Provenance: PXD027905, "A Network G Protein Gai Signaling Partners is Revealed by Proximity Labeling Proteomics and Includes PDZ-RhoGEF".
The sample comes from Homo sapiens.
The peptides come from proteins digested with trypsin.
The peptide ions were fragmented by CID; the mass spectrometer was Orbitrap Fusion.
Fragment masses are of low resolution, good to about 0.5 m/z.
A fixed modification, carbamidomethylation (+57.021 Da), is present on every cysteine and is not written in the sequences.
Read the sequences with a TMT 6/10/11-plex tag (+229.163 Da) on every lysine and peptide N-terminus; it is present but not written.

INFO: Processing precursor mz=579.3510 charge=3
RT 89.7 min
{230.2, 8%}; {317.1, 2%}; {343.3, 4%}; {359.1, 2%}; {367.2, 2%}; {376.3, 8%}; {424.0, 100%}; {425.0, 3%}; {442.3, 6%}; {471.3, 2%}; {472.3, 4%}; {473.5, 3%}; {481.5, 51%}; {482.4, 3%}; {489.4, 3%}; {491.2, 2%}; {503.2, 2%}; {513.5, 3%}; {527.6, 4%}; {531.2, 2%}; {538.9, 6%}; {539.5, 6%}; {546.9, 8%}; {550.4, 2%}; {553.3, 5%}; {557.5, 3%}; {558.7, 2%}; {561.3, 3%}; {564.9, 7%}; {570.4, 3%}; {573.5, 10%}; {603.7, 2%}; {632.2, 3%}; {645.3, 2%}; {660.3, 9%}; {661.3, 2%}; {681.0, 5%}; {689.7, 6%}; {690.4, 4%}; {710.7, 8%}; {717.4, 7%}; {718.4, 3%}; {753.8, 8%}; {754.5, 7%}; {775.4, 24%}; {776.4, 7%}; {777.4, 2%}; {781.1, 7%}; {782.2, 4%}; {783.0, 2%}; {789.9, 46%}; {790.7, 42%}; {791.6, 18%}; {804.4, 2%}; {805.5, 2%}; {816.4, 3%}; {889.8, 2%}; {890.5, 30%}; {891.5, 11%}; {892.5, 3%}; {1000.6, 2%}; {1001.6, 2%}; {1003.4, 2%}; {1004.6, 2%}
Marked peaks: 376.3 [y1 +K], 424.0 [y3^2 +LK], 481.5 [y4^2 +D], 538.9 [y5^2 +D], 710.7 [y8^2 +TIE], 317.1 [b1 +S], 775.4 [b5], 890.5 [b6 +D], 1003.4 [b7 +L], 681.0 [b8^2 +K], 660.3 [b4 or y7^2], 573.5 [p-H2O^3], 776.4 [b5 13C], 891.5 [b6 13C]
Candidate sequences:
* STIEDDLKK (very strong)
Formula: C68[13C]12H137N14[15N]3O24 | Calculated monoisotopic mass: 1735.0336 Da | Explained intensity: 50% | Cleavages seen: 6 of 8 | Protein: Signal-induced proliferation-associated 1-like protein 3 (SIPA1L3, O60292)